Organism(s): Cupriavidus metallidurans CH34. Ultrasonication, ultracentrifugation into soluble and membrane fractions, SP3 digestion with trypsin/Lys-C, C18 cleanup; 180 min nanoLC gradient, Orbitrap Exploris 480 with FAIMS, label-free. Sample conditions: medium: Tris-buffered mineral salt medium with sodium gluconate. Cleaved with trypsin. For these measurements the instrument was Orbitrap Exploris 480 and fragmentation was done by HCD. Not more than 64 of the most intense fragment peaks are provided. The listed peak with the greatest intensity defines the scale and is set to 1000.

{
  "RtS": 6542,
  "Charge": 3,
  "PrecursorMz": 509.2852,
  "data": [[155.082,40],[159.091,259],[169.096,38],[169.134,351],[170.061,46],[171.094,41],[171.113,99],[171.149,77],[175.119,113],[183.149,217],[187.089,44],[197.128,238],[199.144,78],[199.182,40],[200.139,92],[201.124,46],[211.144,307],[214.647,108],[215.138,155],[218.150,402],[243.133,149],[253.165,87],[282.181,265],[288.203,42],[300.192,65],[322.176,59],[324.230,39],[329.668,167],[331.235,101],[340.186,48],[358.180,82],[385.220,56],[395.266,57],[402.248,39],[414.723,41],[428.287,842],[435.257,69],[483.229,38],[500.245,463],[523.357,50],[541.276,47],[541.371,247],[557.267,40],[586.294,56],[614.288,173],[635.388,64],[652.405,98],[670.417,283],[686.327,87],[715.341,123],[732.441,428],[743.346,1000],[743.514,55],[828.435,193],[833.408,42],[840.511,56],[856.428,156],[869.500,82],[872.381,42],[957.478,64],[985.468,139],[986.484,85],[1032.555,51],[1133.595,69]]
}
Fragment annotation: 218.150 (y2 +AK), 331.235 (y3 +L), 428.287 (y4 +P), 214.647 (y4(2+)), 541.371 (y5 +L), 670.417 (y6 +E), 840.511 (y8 +GL), 385.220 (b3 +LRD), 500.245 (b4 +D), 686.327 (b5 +W), 743.346 (b6 +G), 856.428 (b7 +L), 985.468 (b8 +E), 200.139 (y2-H2O), 201.124 (y2-NH3), 652.405 (y6-H2O), 253.165 (b2-NH3), 541.276 (b9-NH3(2+)), 828.435 (a7), 957.478 (a8), 171.113 (int GL), 183.149 (int LP-CO), 211.144 (int LP), 215.138 (int LE-CO), 243.133 (int LE), 282.181 (int PLA), 322.176 (int ELP-H2O), 324.230 (int LPL), 340.186 (int ELP), 395.266 (int LPLA), 159.091 (W immonium)
Candidate: LRDDWGLELPLAK 0.99
Chemical formula: C70H112N18O20; Theoretical neutral mass: 1524.8300 Da; Error: +2.4 ppm; Explained intensity: 67%; Bonds covered: 9 of 12; Organism: Cupriavidus metallidurans; Neutral mass: 1524.834 Da